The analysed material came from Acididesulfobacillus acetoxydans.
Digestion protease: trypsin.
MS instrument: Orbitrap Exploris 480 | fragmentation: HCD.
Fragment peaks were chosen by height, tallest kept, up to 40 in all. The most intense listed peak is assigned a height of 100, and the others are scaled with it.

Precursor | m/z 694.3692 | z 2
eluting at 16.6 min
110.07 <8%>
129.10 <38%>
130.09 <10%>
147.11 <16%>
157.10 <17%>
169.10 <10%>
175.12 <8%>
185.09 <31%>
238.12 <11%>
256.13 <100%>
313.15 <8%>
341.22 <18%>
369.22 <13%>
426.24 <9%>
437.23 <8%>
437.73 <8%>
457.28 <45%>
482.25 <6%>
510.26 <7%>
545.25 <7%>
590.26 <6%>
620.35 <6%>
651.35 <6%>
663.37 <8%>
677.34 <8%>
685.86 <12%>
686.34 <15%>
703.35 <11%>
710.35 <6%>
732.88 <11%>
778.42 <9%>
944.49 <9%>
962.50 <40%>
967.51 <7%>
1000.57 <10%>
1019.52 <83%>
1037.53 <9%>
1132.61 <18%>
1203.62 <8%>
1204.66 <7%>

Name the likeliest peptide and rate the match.
SPAIGPSGTYPNVK (firm, 99%)

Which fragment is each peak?
129.10,y1-18
130.09,y1-17
147.11,y1
157.10,a2
169.10,PA internal
185.09,b2
238.12,b3-18
256.13,b3
341.22,a4
369.22,b4
426.24,b5
457.28,y4
510.26,y10^2
620.35,y5
685.86,precursor-17^2
778.42,y7
944.49,y9-18
962.50,y9
1019.52,y10
1132.61,y11

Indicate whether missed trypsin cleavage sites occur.
Missed cleavages: none.

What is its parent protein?
4Fe-4S ferredoxin-type, iron-sulphur binding domain protein (DEACI_0348, A0A8S0VY05), residues 39 to 52.